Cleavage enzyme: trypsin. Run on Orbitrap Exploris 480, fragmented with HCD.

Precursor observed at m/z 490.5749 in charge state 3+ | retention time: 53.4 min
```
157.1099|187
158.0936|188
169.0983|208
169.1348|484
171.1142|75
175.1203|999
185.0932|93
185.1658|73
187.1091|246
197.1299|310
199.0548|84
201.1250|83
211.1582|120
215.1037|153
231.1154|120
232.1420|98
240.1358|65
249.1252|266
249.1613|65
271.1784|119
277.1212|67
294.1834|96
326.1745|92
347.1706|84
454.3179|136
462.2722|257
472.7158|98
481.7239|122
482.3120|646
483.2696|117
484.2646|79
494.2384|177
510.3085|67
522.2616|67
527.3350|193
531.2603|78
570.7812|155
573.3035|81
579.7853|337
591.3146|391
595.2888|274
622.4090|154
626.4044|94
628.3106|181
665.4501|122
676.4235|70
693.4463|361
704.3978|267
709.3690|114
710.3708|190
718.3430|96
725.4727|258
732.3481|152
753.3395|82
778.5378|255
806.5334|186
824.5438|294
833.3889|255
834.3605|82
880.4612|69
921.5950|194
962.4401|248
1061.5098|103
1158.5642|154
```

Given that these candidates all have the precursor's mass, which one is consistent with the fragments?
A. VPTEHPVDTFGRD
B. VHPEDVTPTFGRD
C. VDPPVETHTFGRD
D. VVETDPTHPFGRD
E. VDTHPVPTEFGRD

Candidate C.

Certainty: almost certain
Marked peaks: 187.1091 is a2; 215.1037 is b2; 294.1834 is internal PPV; 326.1745 is internal PVE; 347.1706 is y3; 472.7158 is y8-H2O^2; 481.7239 is y8^2; 494.2384 is y4; 531.2603 is y9^2; 570.7812 is y10-H2O^2; 579.7853 is y10^2; 595.2888 is y5; 628.3106 is y11^2; 732.3481 is y6; 833.3889 is y7; 962.4401 is y8; 1061.5098 is y9; 1158.5642 is y10
Likely also present: RVVVPAALR, charge 2, m/z 490.83; its peaks: 175.1203 is y1; 454.3179 is b4; 527.3350 is y5; 622.4090 is b6; 626.4044 is y6; 693.4463 is b7; 725.4727 is y7; 806.5334 is b8; 824.5438 is y8